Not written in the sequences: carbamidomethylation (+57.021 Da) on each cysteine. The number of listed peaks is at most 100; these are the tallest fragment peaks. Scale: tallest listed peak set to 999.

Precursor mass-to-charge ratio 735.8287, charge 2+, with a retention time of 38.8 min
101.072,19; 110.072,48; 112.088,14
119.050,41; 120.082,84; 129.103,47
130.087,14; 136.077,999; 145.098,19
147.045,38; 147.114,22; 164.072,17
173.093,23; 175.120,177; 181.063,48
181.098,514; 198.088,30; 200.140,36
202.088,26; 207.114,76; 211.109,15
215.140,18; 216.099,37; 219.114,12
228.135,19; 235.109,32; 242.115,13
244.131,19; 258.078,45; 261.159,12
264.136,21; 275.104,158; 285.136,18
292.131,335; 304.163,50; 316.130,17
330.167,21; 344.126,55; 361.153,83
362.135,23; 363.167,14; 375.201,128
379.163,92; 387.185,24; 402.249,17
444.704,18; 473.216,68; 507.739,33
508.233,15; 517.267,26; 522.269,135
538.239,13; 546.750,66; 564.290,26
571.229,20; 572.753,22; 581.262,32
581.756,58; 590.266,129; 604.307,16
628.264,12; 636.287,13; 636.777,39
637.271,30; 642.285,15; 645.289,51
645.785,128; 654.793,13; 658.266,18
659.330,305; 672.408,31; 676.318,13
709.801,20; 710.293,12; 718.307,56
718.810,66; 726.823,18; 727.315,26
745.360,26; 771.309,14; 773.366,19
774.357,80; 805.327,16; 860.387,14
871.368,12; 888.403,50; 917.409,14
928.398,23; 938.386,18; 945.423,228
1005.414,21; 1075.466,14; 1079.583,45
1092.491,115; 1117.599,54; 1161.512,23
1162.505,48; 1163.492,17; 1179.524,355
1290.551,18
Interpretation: YQSFGNN(+0.98)HFAER
Assignment confidence: 95%
Competing matches: YQSFGN(+0.98)NHFAER (5%)
Positional isomers that this scan does not fully resolve.
Modifications: deamidation on N7
Molecular formula: C65H87N19O21
Matched intensity: 70%
Bonds covered: 10 of 11
Protein: UDP-glucuronosyltransferase 1A6 (UGT1A6, P19224)
Protein positions: 91-102
Species: Homo sapiens
Neutral mass: 1469.643 Da
What each peak is (top candidate):
- Y immonium, 136.077
- y10, 1179.524
- b2, 292.131
- y5, 659.330
- y8, 945.423
- y1, 175.120
- b2-17, 275.104
- y4, 522.269
- y10^2+, 590.266
- y3, 375.201
- y11-17^2+, 645.785
- y9, 1092.491
- b3, 379.163
- F immonium, 120.082
- b3-18, 361.153
- y6, 774.357
- int(SF-28), 207.114
- y8^2+, 473.216
- y9^2+, 546.750
- y10-17^2+, 581.756
- y11-18^2+, 645.289
- y2, 304.163
- y7, 888.403
- y10-17, 1162.505
- H immonium, 110.072
- int(QS), 216.099
- y10-18^2+, 581.262
- int(SF), 235.109
- int(QS-18), 198.088
- parent-17^2+, 727.315
- y10-18, 1161.512
- y8-17, 928.398
- b3-17, 362.135
- a2, 264.136
- Q immonium, 101.072
- y7^2+, 444.704
- y11-17, 1290.551
- parent-18^2+, 726.823
- int(HF), 285.136
- y9-17, 1075.466
- int(QSF), 363.167
- R-17 immonium, 112.088
- y9-17^2+, 538.239
- y7-17, 871.368
- int(FA), 219.114

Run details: The analysed material came from Homo sapiens. Sample details: method: Q Exactive, LC-MS/MS. Enzyme used for proteolysis: trypsin. The peptide ions were fragmented by HCD.